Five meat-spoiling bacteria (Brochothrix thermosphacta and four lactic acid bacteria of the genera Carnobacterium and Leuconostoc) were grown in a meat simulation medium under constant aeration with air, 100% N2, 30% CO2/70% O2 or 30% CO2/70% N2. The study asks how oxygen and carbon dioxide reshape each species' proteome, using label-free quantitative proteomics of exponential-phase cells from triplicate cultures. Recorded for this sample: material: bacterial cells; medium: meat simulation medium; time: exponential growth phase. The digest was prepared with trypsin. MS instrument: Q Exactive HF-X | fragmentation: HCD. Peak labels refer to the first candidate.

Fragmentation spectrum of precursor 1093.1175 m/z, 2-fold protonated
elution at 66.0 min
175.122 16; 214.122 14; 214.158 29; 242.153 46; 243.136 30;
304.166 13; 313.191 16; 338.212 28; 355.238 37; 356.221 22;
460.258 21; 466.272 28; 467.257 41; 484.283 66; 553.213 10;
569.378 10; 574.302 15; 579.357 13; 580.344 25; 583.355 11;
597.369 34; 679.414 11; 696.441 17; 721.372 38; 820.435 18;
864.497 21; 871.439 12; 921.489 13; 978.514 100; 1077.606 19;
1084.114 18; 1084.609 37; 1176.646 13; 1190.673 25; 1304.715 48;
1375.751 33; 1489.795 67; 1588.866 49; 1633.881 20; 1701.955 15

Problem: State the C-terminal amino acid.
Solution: Residue: arginine (R).

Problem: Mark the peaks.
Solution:
y1	175.122
int. VN	214.122
a2	214.158
b2	242.153
int. LE	243.136
y2	304.166
b3-NH3	338.212
b3	355.238
int. LLE	356.221
y4	460.258
b4-H2O	466.272
b4-NH3	467.257
b4	484.283
y5	574.302
b5-H2O	579.357
b5-NH3	580.344
b5	597.369
b6-NH3	679.414
b6	696.441
y6	721.372
y7	820.435
b8-NH3	864.497
y8	921.489
y9	978.514
b10-NH3	1077.606
prec-H2O++	1084.114
prec-NH3++	1084.609
y11	1190.673
y12	1304.715
y13	1375.751
y14	1489.795
y15	1588.866
y16	1701.955

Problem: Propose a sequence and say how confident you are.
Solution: QLLEIVNANVIGTVFNGVER (confident, 99%)

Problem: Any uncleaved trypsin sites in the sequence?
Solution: None present.

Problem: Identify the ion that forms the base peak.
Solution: m/z 978.514 is assigned as y9, that is, the last 9 residues (GTVFNGVER), charge 1+.

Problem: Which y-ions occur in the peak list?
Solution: y1, y2, y4, y5, y6, y7, y8, y9, y11, y12, y13, y14, y15 and y16.